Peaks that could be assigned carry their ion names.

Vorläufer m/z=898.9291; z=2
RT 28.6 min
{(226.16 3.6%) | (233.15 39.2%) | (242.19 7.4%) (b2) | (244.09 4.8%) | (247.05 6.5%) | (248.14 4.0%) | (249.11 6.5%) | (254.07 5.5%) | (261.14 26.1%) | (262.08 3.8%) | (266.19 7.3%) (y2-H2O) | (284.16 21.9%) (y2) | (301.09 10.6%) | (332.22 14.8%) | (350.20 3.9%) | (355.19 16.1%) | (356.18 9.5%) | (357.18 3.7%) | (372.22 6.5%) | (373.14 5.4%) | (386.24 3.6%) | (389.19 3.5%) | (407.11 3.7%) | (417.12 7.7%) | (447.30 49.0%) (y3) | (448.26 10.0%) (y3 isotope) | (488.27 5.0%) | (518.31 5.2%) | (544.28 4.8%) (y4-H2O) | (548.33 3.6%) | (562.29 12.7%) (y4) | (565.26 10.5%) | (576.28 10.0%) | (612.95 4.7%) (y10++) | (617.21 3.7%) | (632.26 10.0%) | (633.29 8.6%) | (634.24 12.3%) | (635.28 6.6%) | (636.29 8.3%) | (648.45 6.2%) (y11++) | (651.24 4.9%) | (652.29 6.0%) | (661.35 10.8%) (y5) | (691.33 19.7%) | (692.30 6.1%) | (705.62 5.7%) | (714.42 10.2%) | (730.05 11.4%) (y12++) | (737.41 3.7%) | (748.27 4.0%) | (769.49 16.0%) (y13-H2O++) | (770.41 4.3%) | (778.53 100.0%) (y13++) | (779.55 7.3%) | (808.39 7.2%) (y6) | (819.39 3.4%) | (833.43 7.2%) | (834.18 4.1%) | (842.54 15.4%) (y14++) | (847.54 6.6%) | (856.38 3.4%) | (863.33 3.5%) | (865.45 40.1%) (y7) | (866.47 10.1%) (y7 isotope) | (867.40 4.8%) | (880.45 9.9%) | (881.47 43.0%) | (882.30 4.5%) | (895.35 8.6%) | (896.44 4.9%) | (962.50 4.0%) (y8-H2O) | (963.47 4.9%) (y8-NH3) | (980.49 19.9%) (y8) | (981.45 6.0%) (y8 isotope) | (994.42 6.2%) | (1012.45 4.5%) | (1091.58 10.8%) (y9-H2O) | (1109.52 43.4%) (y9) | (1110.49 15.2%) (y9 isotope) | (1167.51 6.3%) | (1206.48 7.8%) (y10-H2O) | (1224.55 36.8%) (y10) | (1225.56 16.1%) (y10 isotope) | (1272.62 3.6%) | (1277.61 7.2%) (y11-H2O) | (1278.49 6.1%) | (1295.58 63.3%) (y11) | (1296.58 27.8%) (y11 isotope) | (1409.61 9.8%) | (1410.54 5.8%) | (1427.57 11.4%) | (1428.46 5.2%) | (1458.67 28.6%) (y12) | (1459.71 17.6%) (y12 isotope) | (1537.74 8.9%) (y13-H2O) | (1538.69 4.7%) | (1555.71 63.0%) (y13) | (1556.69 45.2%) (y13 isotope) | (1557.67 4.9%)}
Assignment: LKPYADEDGFVDYHK 0.99
Mods: none
Formula: C83H117N19O26
Calculated mass: 1795.8417 Da
Share of listed intensity explained: 60%
Cleavages seen: 13 of 14
Residues whose order the peaks leave open: H14-K15

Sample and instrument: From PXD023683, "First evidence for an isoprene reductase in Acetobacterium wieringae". The sample: organism: enrichment culture (Acetobacterium wieringae and Comamonas sp.); material: cells; medium: H2/bicarbonate minimal medium; treatment: no isoprene; time: 10 days. The digest was prepared with trypsin. Peptides were fragmented with HCD and the spectra were recorded on Orbitrap Fusion Lumos. The fragment scans are low resolution (about ±0.5 m/z).